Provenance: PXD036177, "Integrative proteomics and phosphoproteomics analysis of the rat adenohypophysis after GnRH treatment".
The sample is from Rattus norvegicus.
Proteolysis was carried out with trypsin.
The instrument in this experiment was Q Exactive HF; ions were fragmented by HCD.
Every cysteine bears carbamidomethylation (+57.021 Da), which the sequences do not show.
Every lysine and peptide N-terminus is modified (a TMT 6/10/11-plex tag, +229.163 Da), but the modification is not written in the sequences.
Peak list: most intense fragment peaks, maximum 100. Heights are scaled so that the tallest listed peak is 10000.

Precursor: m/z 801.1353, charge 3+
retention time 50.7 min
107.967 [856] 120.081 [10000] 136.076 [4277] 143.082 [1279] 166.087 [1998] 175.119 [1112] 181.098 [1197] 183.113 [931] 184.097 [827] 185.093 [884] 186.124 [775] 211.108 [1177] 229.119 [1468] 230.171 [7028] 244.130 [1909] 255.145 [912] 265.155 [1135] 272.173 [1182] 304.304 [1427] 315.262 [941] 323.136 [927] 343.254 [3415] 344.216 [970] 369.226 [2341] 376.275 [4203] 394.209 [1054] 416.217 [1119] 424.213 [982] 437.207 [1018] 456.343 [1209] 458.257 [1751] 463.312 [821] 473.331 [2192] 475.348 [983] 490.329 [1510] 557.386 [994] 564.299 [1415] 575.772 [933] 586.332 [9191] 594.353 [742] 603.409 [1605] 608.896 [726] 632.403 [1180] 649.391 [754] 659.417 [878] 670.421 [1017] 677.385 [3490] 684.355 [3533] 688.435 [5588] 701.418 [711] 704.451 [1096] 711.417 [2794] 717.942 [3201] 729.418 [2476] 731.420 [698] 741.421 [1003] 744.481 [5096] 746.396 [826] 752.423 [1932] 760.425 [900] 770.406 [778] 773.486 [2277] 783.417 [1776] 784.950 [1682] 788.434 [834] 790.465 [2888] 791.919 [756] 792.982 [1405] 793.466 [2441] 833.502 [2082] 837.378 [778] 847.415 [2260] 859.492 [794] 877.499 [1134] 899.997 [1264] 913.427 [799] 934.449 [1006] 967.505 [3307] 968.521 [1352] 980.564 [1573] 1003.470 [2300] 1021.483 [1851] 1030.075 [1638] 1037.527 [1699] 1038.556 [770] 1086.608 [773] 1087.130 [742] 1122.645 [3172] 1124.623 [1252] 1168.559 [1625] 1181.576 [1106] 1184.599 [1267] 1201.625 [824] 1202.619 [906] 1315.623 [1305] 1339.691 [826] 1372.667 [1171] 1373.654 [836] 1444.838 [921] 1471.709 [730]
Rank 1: LFITEFPKPEFMSK
Match probability: 0.99
Elemental formula: C107[13C]12H184N19[15N]3O27S
Monoisotopic mass: 2400.3736 Da
Mass error: +4.4 ppm
Matched intensity: 28%
Bonds covered: 11 of 13
Precursor neutral mass: 2400.384 Da
Assignments: 120.08: imm(F); 230.17: whole tag; 315.26: a1; 343.25: b1; 376.28: y1; 463.31: y2; 490.33: b2; 594.35: y3; 603.41: b3; 704.45: b4; 711.42: y8 2+; 717.94: b8 2+; 741.42: y4; 784.95: y9 2+; 833.50: b5; 900.00: y11 2+; 967.51: y6; 980.56: b6; 1030.08: y13 2+